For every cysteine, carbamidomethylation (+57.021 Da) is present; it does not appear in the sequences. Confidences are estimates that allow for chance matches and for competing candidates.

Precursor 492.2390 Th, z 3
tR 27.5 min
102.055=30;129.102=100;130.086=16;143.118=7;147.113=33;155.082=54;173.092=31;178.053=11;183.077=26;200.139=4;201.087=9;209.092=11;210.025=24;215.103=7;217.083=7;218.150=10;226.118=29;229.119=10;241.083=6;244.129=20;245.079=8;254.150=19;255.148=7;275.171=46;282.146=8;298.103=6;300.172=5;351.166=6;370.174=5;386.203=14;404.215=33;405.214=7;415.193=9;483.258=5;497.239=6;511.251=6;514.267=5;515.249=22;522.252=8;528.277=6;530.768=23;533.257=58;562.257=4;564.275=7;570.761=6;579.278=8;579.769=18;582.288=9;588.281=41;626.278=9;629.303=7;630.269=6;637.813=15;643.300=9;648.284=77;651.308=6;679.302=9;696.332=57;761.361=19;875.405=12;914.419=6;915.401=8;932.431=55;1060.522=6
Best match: EAVDKGNLDEEGAK (near certain, 99%)
Modified residues: none | Formula: C60H99N17O26 | Mass error: +0.3 ppm | Bonds covered: 12 of 13 | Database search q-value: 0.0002
Fragment assignments: 147.113 [y1], 218.150 [y2], 275.171 [y3], 404.215 [y4], 533.257 [y5], 648.284 [y6], 761.361 [y7], 875.405 [y8], 932.431 [y9], 1060.522 [y10], 530.768 [y10(2+)], 588.281 [y11(2+)], 637.813 [y12(2+)], 201.087 [b2], 129.102 [y1-18], 130.086 [y1-17], 200.139 [y2-18], 386.203 [y4-18], 515.249 [y5-18], 630.269 [y6-18], 914.419 [y9-18], 915.401 [y9-17], 522.252 [y10-17(2+)], 579.278 [y11-18(2+)], 579.769 [y11-17(2+)], 629.303 [y12-17(2+)], 183.077 [b2-18], 282.146 [b3-18], 582.288 [b6-18], 696.332 [b7-18], 405.214 [b8-18(2+)], 102.055 [a1], 173.092 [a2], 215.103 [internal-VD], 217.083 [internal-DE-28], 229.119 [internal-LD], 244.129 [internal-DK], 245.079 [internal-DE], 415.193 [internal-DKGN]

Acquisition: The proteins underwent trypsin digestion. For these measurements the instrument was Q Exactive and fragmentation was done by HCD.